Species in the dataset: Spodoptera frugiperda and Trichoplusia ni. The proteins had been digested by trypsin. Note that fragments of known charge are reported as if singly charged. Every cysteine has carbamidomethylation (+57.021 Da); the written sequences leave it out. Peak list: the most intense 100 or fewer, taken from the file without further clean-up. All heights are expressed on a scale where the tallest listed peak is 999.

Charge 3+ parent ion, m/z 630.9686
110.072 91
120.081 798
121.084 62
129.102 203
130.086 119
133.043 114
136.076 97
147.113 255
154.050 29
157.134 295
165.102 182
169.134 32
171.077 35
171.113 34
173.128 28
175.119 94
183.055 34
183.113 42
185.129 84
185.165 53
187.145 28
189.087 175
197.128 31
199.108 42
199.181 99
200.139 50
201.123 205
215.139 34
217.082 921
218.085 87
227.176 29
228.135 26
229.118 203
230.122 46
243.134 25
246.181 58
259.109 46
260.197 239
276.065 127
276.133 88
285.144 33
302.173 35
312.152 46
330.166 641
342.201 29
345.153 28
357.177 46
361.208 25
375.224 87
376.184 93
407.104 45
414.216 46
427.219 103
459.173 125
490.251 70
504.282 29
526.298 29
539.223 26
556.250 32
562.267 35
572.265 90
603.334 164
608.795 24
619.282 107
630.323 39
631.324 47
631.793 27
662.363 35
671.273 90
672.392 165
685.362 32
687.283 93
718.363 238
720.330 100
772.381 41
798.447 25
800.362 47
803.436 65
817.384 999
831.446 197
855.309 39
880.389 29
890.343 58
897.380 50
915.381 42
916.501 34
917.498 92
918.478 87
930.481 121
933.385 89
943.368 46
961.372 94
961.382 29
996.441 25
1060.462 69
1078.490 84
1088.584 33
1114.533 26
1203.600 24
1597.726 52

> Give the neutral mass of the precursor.
1889.884 Da = 3 × (m/z − 1.00728).

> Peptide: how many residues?
A total of 16 residues.

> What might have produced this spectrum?
FQQM(+15.99)HDSAVIDLDDLK
Probability correct: 99%

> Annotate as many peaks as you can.
147.113	y1
260.197	y2
375.224	y3
490.251	y4
603.334	y5
302.173	y5^2
718.363	y6
831.446	y7
1088.584	y10
1203.600	y11
276.133	b2
890.343	b7
961.382	b8
1060.462	b9
129.102	y1-H2O
130.086	y1-NH3
259.109	b2-NH3
897.380	b8-CH4SO
943.368	b8-H2O
933.385	a8
342.201	int. IDL
459.173	int. DLDD
110.072	Imm-H
120.081	Imm-F
121.084	Imm-F isotope

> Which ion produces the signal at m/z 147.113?
The annotation at m/z 147.113 is y1, which stands for the last residue (K), charge 1+.

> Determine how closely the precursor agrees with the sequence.
Theory gives m/z 630.9683; the error is then +0.6 ppm.

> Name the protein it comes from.
TBC1 domain family member 22B (LOC118274612, A0A9R0DCD0, Spodoptera frugiperda), residues 161 to 176 (shared; other genes: 1).

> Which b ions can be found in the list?
b2, b7, b8 and b9.